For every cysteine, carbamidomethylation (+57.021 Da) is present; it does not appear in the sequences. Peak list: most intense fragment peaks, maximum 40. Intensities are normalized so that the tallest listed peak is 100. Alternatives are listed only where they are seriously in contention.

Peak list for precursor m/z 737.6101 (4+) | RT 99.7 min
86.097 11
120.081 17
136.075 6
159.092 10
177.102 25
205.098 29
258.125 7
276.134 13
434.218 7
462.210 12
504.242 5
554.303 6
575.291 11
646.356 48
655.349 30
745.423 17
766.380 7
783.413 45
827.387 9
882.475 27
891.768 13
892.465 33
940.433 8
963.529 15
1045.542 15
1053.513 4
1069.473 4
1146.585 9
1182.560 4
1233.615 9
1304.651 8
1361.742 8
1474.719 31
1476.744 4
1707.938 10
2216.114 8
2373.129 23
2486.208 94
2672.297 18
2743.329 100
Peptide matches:
1. GFAWLDTGTHDSLLEASTYVQTIEHR (good, 90%)
Modified residues: none
Molecular formula: C131H195N35O43
Monoisotopic mass: 2946.4148 Da
Mass error: -1.2 ppm
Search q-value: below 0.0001
Organism: Pseudomonas fluorescens
Neutral mass: 2946.411 Da
Fragment assignments: 86.097 = imm(L/I), 120.081 = imm(F), 136.075 = imm(Y), 159.092 = imm(W), 177.102 = a2+, 205.098 = b2+, 258.125 = b3-H2O+, 276.134 = b3+, 434.218 = a4+, 462.210 = b4+, 554.303 = y4+, 575.291 = b5+, 655.349 = y5+, 766.380 = y6-NH3+, 783.413 = y6+, 882.475 = y7+, 1045.542 = y8+, 1146.585 = y9+, 1233.615 = y10+, 1304.651 = y11+, 2373.129 = y21+, 2486.208 = y22+, 2672.297 = y23+, 2743.329 = y24+

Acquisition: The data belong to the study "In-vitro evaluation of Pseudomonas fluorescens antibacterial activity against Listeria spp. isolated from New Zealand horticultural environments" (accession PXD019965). In terms of species, the sample is from Pseudomonas fluorescens. Experimental condition: material: cells; medium: BHI broth; time: 24 h growth; extract: whole-cell lysate, tryptic digest. The enzyme used for digestion was trypsin. These spectra were measured on TripleTOF 6600.